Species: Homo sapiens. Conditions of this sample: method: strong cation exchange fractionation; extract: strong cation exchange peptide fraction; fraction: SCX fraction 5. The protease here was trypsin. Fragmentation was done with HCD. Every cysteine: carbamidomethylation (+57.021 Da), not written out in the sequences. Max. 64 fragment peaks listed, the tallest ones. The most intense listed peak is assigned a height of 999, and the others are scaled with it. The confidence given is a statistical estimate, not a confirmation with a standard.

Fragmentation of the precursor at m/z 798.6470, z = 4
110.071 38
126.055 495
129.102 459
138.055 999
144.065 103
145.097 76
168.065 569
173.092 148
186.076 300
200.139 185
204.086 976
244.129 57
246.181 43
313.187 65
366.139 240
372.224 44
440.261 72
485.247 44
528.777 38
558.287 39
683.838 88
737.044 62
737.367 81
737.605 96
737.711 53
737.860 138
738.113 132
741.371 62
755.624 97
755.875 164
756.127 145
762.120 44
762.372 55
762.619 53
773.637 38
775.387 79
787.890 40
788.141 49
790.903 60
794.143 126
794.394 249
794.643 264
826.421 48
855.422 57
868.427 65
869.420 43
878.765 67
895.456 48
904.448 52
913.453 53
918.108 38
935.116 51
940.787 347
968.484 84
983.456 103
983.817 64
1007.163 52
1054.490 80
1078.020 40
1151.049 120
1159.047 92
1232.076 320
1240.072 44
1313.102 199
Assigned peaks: 129.10: y1-18, 940.79: y29^3+, 794.39: b26^3+, 755.88: y31^4+ isotope, 173.09: b2, 756.13: y31^4+ 2nd isotope, 794.14: precursor-18^4+, 983.46: y9, 755.62: y31^4+, 683.84: y13^2+, 1054.49: y10, 775.39: b25^3+, 145.10: a2, 440.26: y4, 878.77: y27^3+, 868.43: y8, 313.19: internal-PSK, 737.04: b24^3+, 741.37: b16^2+, 790.90: b17^2+, 244.13: b3, 913.45: b20^2+, 904.45: b20-18^2+, 1007.16: y31^3+, 826.42: b18^2+, 372.22: b4, 246.18: y2, 558.29: b6, 528.78: b11^2+, 918.11: b29^3+, 110.07: imm H
Top hit: TAAKGEAAAERPGEAAVASSPSKAN(deam)GQENGHVK
Confidence: fair, 65%
Other candidates: TAAKGEAAAERPGEAAVASSPSKANGQEN(deam)GHVK, speculative, 30%
The site of the modification is ambiguous.
From protein: Myristoylated alanine-rich C-kinase substrate (MARCKS, P29966); Location: 8-40; Measured neutral mass: 3190.559 Da